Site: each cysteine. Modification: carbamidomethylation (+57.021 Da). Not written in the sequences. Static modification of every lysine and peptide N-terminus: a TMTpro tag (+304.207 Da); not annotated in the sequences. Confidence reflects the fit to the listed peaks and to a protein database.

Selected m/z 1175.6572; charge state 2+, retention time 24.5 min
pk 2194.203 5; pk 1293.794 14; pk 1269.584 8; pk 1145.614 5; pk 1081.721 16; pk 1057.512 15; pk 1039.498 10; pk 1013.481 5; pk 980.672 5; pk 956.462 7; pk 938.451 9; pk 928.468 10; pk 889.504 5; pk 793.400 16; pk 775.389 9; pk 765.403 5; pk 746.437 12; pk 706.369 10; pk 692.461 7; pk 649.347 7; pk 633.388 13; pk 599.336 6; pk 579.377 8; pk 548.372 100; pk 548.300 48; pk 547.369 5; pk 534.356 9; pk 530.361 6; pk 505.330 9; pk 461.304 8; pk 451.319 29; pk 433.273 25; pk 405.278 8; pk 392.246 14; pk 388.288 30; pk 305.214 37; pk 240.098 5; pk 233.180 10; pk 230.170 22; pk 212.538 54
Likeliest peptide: QDTGSYTPDTKPK
Posterior probability: 99%
Other contenders: -
Mods: only the fixed ones
Molecular formula: C85[13C]21H171N19[15N]6O33
Calculated monoisotopic mass: 2349.2998 Da
Mass error: +0.0 ppm
Share of listed intensity explained: 66%
Bonds covered: 11 of 12
Taxon: Rattus norvegicus
Measured neutral mass: 2349.300 Da
Peaks accounted for: 305.214 [tag ion]; 405.278 [a1]; 433.273 [b1]; 451.319 [y1]; 530.361 [y2-H2O]; 534.356 [internal-TK]; 548.300 [b2]; 548.372 [y2]; 649.347 [b3]; 706.369 [b4]; 746.437 [internal-PDTK]; 765.403 [a5]; 775.389 [b5-H2O]; 793.400 [b5]; 928.468 [a6]; 938.451 [b6-H2O]; 956.462 [b6]; 980.672 [y3]; 1039.498 [b7-H2O]; 1057.512 [b7]; 1081.721 [y4]; 1269.584 [b9]; 1293.794 [y6]

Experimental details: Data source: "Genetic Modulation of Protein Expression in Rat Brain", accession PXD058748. Sampled organism(s): Rattus norvegicus. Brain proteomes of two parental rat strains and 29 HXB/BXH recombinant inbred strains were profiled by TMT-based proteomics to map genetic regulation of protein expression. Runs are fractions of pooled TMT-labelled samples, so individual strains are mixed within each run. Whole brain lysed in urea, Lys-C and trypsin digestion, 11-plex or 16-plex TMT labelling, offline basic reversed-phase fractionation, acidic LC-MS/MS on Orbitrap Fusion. Protein digestion was performed with trypsin. Spectra were recorded on Orbitrap Fusion using HCD fragmentation.